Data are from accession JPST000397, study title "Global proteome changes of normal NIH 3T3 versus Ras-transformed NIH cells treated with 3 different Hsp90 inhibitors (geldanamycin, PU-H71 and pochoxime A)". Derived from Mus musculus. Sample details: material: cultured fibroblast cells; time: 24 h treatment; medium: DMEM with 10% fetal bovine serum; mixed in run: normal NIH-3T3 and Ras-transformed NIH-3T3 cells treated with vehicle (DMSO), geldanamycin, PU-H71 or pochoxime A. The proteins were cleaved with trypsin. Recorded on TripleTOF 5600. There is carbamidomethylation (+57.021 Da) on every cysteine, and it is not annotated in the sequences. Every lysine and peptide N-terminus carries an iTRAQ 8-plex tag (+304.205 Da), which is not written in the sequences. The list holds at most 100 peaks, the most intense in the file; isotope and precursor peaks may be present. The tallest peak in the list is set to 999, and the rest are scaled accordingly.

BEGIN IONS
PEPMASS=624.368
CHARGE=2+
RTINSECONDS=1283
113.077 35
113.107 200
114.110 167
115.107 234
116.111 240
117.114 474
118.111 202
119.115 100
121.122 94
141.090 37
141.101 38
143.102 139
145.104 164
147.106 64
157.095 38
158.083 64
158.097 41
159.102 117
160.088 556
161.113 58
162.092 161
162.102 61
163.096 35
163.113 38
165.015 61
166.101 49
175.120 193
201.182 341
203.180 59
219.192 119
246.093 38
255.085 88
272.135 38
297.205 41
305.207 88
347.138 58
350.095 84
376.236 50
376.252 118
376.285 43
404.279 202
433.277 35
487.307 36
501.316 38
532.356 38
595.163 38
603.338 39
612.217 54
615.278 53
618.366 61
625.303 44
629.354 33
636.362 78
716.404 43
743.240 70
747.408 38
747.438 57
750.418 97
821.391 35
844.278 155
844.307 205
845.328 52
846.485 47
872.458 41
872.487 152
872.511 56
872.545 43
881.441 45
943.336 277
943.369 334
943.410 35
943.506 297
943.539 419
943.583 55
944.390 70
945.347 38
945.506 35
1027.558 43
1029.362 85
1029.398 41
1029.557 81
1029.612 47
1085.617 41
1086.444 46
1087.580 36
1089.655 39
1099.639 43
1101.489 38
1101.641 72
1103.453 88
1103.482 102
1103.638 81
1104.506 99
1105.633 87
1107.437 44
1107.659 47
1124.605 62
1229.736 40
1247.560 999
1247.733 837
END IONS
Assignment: AGVSQVLNR (highly likely)
Modifications: only the fixed ones; Cleavages seen: 6 of 8; Source protein: DNA-directed RNA polymerase II subunit RPB2 (Polr2b, Q8CFI7); Protein's organism: Mus musculus; Neutral mass: 1246.721 Da
Fragment matches:
175.12 → y1
501.32 → y4
716.40 → y6
872.49 → y8
376.25 → b1
433.28 → b2
747.44 → b5
846.49 → b6
272.14 → y2-17
1247.73 → precursor
113.11 → reporter
114.11 → reporter
115.11 → reporter
116.11 → reporter
117.11 → reporter
118.11 → reporter
119.12 → reporter
121.12 → reporter